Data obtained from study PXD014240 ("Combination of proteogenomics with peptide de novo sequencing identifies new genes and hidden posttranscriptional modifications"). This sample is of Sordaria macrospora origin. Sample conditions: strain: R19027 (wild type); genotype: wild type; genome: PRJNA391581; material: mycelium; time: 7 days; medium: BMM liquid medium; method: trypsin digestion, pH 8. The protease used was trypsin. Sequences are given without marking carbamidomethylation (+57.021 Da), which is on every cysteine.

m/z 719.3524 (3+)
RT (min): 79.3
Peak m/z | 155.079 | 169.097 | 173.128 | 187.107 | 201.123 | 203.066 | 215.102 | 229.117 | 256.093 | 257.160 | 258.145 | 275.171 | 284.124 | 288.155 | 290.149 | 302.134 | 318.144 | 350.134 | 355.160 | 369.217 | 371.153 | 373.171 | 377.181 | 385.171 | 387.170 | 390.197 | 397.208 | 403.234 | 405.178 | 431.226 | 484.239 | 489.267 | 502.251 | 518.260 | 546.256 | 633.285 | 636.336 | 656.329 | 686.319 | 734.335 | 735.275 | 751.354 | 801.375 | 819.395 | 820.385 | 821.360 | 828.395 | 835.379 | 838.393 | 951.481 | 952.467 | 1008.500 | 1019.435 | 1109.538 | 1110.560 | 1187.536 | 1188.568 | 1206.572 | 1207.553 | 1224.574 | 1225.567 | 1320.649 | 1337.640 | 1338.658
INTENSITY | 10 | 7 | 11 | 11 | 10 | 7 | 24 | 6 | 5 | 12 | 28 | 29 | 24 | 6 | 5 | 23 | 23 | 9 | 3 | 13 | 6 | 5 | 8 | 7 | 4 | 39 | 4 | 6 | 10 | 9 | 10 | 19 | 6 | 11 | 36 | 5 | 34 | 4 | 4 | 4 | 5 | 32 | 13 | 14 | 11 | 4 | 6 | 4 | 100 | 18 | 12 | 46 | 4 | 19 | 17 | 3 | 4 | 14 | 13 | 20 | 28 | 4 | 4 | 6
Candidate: VN(deam)SISPGYIDTGLSDFVDQK (0.98)
Theoretical neutral mass: 2155.0321 Da
Precursor mass error: +1.5 ppm
Backbone bonds with an ion: 15 of 19
Protein match: L-xylulose reductase (SMACR_05842, A0A8S8ZL83)
Location: 202-221
Species: Sordaria macrospora
Residues the ladder does not order: V1-N2, I4-S5, P6-G7, Q19-K20
What each peak is: y7 at 838.393, y9 at 1008.500, y3 at 390.197, int. PGYID at 546.256, y5 at 636.336, y6 at 751.354, y2 at 275.171, y2-NH3 at 258.145, y11 iso1 at 1225.567, b2 at 215.102, b3-H2O at 284.124, int. PGY at 318.144, b3 at 302.134, y11 at 1224.574, y10 at 1109.538, y4 at 489.267, y8 at 951.481, b8 at 819.395, y11-H2O at 1206.572, y11-NH3 at 1207.553, b8-H2O at 801.375, y2-H2O at 257.160, int. SI-CO at 173.128, a2 at 187.107, y7-H2O at 820.385, int. SPGY at 405.178, int. SI at 201.123, b5-H2O at 484.239, int. SDF at 350.134, int. PGYI at 431.226, int. N(deam)S at 203.066, int. SIS at 288.155, int. ID at 229.117, b5 at 502.251, y3-NH3 at 373.171, y12 at 1337.640, b4-H2O at 397.208, y6-NH3 at 734.335, y7-NH3 at 821.360, y12-NH3 at 1320.649, b7 at 656.329